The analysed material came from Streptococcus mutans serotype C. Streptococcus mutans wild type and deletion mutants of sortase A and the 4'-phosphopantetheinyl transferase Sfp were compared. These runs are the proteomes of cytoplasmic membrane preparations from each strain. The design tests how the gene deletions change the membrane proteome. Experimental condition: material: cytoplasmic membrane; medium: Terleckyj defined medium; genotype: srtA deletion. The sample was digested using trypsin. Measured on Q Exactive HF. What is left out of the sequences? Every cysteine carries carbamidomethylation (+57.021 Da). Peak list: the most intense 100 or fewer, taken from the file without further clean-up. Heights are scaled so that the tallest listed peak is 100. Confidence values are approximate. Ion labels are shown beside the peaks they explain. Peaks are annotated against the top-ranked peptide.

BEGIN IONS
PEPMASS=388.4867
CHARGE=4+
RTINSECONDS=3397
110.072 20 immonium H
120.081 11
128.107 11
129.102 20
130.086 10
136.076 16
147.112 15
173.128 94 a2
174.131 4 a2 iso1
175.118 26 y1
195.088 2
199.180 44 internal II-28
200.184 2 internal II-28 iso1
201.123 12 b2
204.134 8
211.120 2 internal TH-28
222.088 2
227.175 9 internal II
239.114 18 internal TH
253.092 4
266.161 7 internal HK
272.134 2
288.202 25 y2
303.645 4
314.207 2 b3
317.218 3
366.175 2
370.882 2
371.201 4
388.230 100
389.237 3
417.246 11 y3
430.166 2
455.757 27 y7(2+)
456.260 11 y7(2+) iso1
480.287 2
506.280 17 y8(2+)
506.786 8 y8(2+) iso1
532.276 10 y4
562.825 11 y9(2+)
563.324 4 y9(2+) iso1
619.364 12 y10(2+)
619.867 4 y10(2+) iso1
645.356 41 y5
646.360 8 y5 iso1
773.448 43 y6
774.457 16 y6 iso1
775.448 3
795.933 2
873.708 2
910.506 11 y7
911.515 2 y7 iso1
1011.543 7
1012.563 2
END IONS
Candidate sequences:
1) SIILITHKLDEIR [very strong]
Calculated monoisotopic mass: 1549.9192 Da
Precursor error: -1.0 ppm
Matched intensity: 67%
Cleavages seen: 11 of 12
Protein match: ABC transporter ATP-binding protein (IGS65_002670, A0AAX1K4I4)
Organism: Streptococcus mutans
Measured neutral mass: 1549.918 Da
Order not shown by the fragments: S1-I2